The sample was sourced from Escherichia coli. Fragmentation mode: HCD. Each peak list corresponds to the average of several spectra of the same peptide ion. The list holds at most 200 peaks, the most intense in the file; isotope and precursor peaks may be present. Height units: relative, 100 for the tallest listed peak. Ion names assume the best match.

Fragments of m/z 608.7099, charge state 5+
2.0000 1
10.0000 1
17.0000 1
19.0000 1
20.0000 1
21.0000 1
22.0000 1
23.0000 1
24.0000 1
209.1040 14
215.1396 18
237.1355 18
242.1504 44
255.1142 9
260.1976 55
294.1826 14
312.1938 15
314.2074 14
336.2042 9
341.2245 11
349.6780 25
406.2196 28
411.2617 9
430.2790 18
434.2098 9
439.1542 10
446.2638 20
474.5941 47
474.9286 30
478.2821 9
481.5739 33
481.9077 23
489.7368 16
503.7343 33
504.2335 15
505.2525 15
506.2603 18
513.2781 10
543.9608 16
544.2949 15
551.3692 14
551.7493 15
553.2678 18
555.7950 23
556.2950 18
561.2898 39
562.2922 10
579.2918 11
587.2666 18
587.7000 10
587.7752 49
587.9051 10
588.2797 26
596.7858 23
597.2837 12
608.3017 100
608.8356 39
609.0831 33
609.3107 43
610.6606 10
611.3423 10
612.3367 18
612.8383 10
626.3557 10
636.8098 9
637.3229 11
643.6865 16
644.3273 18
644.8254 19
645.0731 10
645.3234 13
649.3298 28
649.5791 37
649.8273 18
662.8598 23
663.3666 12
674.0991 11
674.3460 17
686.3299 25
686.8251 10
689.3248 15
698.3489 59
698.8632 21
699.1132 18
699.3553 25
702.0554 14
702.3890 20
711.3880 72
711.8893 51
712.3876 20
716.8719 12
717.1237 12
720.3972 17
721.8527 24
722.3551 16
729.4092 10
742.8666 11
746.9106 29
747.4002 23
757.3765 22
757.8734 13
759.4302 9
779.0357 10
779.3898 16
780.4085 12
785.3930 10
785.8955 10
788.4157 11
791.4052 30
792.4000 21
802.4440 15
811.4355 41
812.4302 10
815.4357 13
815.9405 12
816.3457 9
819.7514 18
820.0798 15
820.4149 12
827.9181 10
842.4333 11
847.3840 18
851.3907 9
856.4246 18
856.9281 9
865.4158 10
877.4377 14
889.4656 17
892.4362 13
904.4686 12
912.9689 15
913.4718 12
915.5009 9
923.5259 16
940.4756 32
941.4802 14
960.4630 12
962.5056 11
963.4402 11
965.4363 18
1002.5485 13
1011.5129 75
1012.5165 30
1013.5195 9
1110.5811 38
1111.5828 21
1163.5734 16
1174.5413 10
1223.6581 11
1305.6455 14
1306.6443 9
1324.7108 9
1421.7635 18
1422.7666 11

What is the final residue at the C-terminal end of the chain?
K = lysine.

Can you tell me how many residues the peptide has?
It contains 29 residues.

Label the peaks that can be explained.
1011.51 [y9+], 711.39 [y13++], 698.35 [y6+], 260.20 [y2+], 711.89 [y13++ isotope], 474.59 [y13+++], 242.15 [b3+], 811.44 [y7+], 561.29 [y5+], 1110.58 [y10+], 940.48 [y8+], 474.93 [y13+++ isotope], 1012.52 [y9+ isotope], 746.91 [y14++], 406.22 [y7++], 699.36 [y6+ isotope], 349.68 [y6++], 555.80 [y10++], 747.40 [y14++ isotope], 662.86 [y12++], 1111.58 [y10+ isotope], 712.39 [y13++ 2nd isotope], 702.39 [y13-H2O++], 446.26 [y4+], 1421.76 [y13+], 506.26 [y9++], 612.34 [y11++], 556.30 [y10++ isotope], 215.14 [internal TI], 237.14 [internal VH], 543.96 [y15+++], 643.69 [y18+++], 544.29 [y15+++ isotope], 312.19 [internal PTI], 209.10 [internal HA], 294.18 [internal PTI-H2O], 314.21 [internal TIV], 941.48 [y8+ isotope], 815.44 [y15++], 663.37 [y12++ isotope], 815.94 [y15++ isotope], 1422.77 [y13+ isotope], 1223.66 [y11+], 439.15 [internal HDGE], 612.84 [y11++ isotope], 812.43 [y7+ isotope], 610.66 [y17+++], 562.29 [y5+ isotope], 611.34 [internal PTIVAE], 478.28 [b5+], 336.20 [internal VVH], 1324.71 [y12+], 915.50 [y17++], 1013.52 [y9+ 2nd isotope], 434.21 [b9++], 411.26 [internal PTIV]

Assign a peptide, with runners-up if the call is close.
AAVVHS[Carbamidomethyl]GGMDEVSLHAPTIVAELHDGEIK, very strong

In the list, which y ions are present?
y2, y4, y5, y6, y7, y8, y9, y10, y11, y12, y13, y14, y15, y17 and y18.

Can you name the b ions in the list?
b3, b5 and b9.

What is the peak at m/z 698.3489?
m/z 698.3489: y6+, the last 6 residues (HDGEIK), charge 1+.

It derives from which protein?
Bifunctional protein TrpGD (trpGD, P00904), residues 413 to 441.